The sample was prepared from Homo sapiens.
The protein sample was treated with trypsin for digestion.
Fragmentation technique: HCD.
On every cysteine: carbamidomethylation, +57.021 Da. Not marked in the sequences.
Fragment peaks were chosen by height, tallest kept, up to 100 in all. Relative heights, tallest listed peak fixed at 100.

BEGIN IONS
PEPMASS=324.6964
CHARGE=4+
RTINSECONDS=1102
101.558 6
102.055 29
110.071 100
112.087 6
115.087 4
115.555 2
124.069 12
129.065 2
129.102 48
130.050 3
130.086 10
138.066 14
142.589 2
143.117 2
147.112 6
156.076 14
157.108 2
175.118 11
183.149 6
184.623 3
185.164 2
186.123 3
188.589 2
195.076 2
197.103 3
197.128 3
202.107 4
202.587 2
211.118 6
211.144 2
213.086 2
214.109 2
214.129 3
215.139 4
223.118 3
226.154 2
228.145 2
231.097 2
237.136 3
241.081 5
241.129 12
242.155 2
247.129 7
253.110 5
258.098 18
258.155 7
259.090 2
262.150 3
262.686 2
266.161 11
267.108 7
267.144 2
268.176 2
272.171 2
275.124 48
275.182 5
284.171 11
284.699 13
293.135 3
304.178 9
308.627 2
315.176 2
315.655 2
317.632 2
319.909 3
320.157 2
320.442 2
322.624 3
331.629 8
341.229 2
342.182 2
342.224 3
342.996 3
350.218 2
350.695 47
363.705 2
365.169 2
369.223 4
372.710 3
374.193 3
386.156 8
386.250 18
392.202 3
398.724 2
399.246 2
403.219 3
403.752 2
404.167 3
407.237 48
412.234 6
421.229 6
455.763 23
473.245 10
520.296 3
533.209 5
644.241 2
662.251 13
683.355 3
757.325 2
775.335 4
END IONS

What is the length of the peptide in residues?
11 residues long.

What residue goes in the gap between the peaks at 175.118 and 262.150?
The peaks are 87.032 apart, matching serine (S) with residue mass 87.032.

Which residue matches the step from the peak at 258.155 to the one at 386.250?
Peak-to-peak difference 128.095; matches lysine (K), residue mass 128.095.

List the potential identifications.
TRKPLARPNSR
Probability correct: 99%

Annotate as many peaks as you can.
imm R-NH3 at 112.09, y1-H2O at 157.11, y1 at 175.12, b3-H2O^2 at 184.62, b2-NH3 at 241.13, b4^2 at 242.16, b2 at 258.16, y2 at 262.15, b7^3 at 275.18, y8^3 at 304.18, y5^2 at 315.18, precursor-NH3^4 at 320.44, int(LAR) at 341.23, y6-NH3^2 at 342.18, y6^2 at 350.70, b3-NH3 at 369.22, b3 at 386.25, y7-NH3^2 at 398.72, b7-NH3^2 at 403.75, y7^2 at 407.24, y8^2 at 455.76, y4 at 473.25, y6-NH3 at 683.36

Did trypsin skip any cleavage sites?
After R2; 1 in total.

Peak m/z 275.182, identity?
m/z 275.182 is labelled b7^3, which refers to the first 7 residues (TRKPLAR), charge 3+.